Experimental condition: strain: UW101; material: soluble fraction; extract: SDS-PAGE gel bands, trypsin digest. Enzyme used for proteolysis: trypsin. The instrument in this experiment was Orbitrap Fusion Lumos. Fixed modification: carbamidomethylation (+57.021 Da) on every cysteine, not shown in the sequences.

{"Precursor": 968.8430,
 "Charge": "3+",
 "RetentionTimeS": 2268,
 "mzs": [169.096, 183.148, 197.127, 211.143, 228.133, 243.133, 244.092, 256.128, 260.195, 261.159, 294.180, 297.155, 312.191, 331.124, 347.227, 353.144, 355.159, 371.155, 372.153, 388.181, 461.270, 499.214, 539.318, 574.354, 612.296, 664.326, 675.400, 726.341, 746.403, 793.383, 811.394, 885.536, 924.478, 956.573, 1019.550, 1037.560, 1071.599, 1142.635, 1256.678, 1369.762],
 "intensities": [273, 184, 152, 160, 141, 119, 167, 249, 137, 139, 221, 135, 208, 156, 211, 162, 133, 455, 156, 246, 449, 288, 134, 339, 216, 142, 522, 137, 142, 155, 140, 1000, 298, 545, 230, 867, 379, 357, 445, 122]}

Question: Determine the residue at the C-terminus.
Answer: K (lysine).

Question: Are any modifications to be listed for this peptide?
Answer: Modifications to report: none.

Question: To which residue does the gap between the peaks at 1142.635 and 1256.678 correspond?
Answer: The difference is 114.043, which corresponds to asparagine (N), residue mass 114.043.

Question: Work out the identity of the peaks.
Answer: 260.195 y2, 347.227 y3, 461.270 y4, 574.354 y5, 675.400 y6, 885.536 y8, 956.573 y9, 1071.599 y10, 1142.635 y11, 1256.678 y12, 1369.762 y13, 664.326 b5, 811.394 b6, 924.478 b7, 1037.560 b8, 793.383 b6-H2O, 1019.550 b8-H2O, 169.096 int PA, 183.148 int LP-CO, 211.143 int LP, 228.133 int LN, 244.092 int DQ, 256.128 int PAS, 261.159 int FL, 294.180 int PIT-H2O, 312.191 int PIT, 331.124 int SDQ, 355.159 int ADAP, 371.155 int PASD, 499.214 int PASDQ, 539.318 int PITLN, 612.296 int PASDQL

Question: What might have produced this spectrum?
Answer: YKDEKFLLPASDQLNADAPITLNSLK
Conf.: 0.99

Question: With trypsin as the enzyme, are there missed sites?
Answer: Cleavage was missed after K2 and K5, for a total of 2.

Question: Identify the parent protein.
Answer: Uroporphyrinogen-III synthase (Fjoh_0556, A5FMI7), residues 127 to 152.

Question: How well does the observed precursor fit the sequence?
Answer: Theoretical m/z 968.8500; mass error -7.2 ppm.

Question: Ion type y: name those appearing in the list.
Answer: y2, y3, y4, y5, y6, y8, y9, y10, y11, y12 and y13.